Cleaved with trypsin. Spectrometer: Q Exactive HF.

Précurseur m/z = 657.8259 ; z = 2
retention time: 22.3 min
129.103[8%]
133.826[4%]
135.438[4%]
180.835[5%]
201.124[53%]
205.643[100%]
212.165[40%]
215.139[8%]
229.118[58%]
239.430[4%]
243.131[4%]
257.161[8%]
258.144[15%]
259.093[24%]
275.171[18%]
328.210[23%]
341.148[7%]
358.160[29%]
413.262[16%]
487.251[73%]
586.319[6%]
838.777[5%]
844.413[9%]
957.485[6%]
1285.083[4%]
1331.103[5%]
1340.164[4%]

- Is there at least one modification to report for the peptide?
  No, there is none to report.

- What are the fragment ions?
  - y1-H2O, 129.10
- a2, 201.12
- b2, 229.12
- y2-H2O, 257.16
- y2-NH3, 258.14
- internal EE, 259.09
- y2, 275.17
- internal PDQ, 341.15
- b3, 358.16
- y4, 487.25
- y5, 586.32
- y8, 957.49

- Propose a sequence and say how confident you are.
  VEEIEEVPDQK (0.99)

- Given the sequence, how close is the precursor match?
  By calculation the m/z is 657.8248, which means an error of +1.7 ppm.

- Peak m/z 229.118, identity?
  The ion b2 gives the peak at m/z 229.118; it corresponds to the first 2 residues (VE), charge 1+.